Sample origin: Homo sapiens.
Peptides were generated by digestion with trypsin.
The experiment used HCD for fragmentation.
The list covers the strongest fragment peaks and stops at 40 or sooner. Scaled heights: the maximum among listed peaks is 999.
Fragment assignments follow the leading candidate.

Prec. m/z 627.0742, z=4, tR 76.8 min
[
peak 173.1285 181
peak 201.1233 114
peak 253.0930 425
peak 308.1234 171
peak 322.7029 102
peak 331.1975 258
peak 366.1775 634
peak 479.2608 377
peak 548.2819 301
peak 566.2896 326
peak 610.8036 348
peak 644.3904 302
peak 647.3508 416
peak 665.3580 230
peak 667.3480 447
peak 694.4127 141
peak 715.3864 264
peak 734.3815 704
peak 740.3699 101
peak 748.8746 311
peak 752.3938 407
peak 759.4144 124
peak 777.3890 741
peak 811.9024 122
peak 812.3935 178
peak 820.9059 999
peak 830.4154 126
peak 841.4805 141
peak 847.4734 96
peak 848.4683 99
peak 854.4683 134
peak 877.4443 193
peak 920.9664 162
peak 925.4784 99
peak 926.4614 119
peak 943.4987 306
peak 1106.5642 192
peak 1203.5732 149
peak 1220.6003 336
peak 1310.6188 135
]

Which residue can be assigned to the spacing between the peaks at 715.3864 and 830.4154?
The spacing comes out at 115.0290. That corresponds to aspartate (D), residue mass 115.0269.

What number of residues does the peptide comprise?
Residue count: 22.

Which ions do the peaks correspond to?
820.9059,y_14^2+
777.3890,y_13^2+
734.3815,b_7-18
366.1775,b_3
667.3480,y_11^2+
253.0930,b_2
647.3508,b_6-18
752.3938,b_7
479.2608,b_4
610.8036,y_10^2+
1220.6003,y_10
566.2896,b_5
748.8746,y_12^2+
943.4987,y_8
548.2819,b_5-18
715.3864,y_6
331.1975,y_3
665.3580,b_6
877.4443,y_15^2+
1106.5642,y_9
173.1285,int. LS-28
812.3935,y_7-18
308.1234,int. SGY
920.9664,y_16^2+
1203.5732,y_10-17
830.4154,y_7
811.9024,y_14-18^2+
926.4614,y_8-17
201.1233,int. LS
740.3699,y_12-17^2+
925.4784,y_8-18
847.4734,b_8-18

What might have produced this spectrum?
DHLLSVSLSGYINYLDRNNPSK
Confidence in the match: almost certain
Also possible: none found